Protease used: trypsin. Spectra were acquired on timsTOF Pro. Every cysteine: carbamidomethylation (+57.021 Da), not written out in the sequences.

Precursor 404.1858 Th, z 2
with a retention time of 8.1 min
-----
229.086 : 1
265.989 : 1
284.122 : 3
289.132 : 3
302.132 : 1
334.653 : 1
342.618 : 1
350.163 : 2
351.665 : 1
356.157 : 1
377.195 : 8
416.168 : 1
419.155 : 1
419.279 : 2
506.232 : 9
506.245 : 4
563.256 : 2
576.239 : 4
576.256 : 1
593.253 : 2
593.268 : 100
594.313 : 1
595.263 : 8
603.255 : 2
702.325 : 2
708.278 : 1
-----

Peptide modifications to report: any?
None.

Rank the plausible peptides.
DVSEAMR
Certainty: 0.90

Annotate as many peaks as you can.
377.195 -> y3, 506.245 -> y4, 593.268 -> y5, 302.132 -> b3, 289.132 -> y2-NH3, 576.239 -> y5-NH3, 284.122 -> b3-H2O

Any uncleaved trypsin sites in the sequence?
Zero.

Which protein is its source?
Outer membrane beta-barrel protein (CC_0163, Q9ABR3), residues 304 to 310.